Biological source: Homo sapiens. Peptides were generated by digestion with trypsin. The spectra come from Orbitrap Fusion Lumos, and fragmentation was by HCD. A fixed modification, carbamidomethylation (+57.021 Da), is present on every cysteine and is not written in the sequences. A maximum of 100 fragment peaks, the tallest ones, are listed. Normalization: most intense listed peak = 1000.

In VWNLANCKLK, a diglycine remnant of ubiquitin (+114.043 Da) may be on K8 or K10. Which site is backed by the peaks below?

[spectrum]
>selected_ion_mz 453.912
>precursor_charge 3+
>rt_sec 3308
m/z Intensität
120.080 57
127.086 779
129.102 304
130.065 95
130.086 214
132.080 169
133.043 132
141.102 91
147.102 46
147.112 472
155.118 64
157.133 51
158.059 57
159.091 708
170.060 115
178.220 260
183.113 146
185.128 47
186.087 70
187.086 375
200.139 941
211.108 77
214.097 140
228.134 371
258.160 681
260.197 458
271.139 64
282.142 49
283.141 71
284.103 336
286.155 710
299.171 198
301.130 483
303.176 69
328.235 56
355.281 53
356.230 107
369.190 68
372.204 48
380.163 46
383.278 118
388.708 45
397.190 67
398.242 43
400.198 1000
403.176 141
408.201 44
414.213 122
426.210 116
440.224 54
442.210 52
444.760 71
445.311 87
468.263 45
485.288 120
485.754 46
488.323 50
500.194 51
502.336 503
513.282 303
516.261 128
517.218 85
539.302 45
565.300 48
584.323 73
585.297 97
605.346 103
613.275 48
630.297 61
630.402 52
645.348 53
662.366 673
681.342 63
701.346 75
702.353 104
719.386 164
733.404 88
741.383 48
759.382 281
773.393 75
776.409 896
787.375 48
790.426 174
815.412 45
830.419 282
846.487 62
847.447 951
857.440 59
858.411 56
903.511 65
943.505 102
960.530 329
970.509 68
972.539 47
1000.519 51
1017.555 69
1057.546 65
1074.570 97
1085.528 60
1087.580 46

It is K8, and not K10, that fits y1 at 147.112 and y2 at 260.197. The modification is assigned to K8: VWNLANCK[GG]LK.

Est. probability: 99%
Matched peaks:
- b3, 400.198
- y6, 847.447
- internal-NL-CO, 200.139
- y5, 776.409
- b2, 286.155
- immonium W, 159.091
- a2, 258.160
- y4, 662.366
- y3, 502.336
- internal-WN, 301.130
- y1, 147.112
- y2, 260.197
- internal-NL, 228.134
- y7, 960.530
- y1-H2O, 129.102
- b4, 513.282
- y6-NH3, 830.419
- y5-NH3, 759.382
- y1-NH3, 130.086
- internal-NLA, 299.171
- internal-CK[GG], 403.176
- immonium C(cam), 133.043
- internal-CK[GG]L, 516.261
- internal-WNL, 414.213
- a4, 485.288
- internal-K[GG]L, 356.230
- y7-NH3, 943.505
- y8, 1074.570
- internal-NCK[GG], 517.218
- b5, 584.323
- internal-AN, 186.087
- y8-NH3, 1057.546
- b6-NH3, 681.342
- internal-K[GG]L-CO, 328.235
- internal-LA-CO, 157.133
- a3, 372.204
- internal-LA, 185.128
- y5^2, 388.708